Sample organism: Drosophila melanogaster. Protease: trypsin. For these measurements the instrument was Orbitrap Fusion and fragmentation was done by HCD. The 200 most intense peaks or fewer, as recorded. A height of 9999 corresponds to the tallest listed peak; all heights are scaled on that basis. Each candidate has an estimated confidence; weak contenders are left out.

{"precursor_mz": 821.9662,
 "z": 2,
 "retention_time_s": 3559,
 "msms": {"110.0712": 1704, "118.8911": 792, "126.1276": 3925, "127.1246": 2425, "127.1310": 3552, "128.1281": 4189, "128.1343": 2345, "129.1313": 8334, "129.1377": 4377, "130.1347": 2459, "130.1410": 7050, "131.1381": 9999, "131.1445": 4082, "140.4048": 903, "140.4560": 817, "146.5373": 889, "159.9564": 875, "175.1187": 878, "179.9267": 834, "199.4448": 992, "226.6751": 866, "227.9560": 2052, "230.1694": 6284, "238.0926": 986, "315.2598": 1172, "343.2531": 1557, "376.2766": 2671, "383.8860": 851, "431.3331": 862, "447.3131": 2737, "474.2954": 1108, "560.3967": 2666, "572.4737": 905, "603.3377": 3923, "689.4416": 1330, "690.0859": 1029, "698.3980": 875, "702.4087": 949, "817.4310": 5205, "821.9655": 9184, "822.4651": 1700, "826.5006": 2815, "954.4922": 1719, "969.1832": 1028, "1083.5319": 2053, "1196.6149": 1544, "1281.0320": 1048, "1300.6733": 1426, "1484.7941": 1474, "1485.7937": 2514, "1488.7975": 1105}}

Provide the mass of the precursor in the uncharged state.
A neutral mass of 1641.918 Da follows from (m/z − 1.00728) × 2.

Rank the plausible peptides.
(tmt)-LMEVDHEIAK(tmt), high

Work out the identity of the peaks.
376.2766: y1, 447.3131: y2, 560.3967: y3, 689.4416: y4, 826.5006: y5, 1300.6733: y9, 343.2531: b1, 474.2954: b2, 603.3377: b3, 702.4087: b4, 817.4310: b5, 954.4922: b6, 1083.5319: b7, 1196.6149: b8, 315.2598: a1, 821.9655: precursor++, 110.0712: H immonium, 230.1694: cleaved tag, 126.1276: reporter ion, 127.1246: reporter ion, 127.1310: reporter ion, 128.1281: reporter ion, 128.1343: reporter ion, 129.1313: reporter ion, 129.1377: reporter ion, 130.1347: reporter ion, 130.1410: reporter ion, 131.1381: reporter ion, 131.1445: reporter ion, 822.4651: precursor++ iso1

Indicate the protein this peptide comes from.
T-complex protein 1 subunit epsilon (CCT5, Q7KKI0), residues 81 to 90 (other genes whose proteins hold it: 1).

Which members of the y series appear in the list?
y1, y2, y3, y4, y5 and y9.

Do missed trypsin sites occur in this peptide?
No missed sites.

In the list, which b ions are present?
b1, b2, b3, b4, b5, b6, b7 and b8.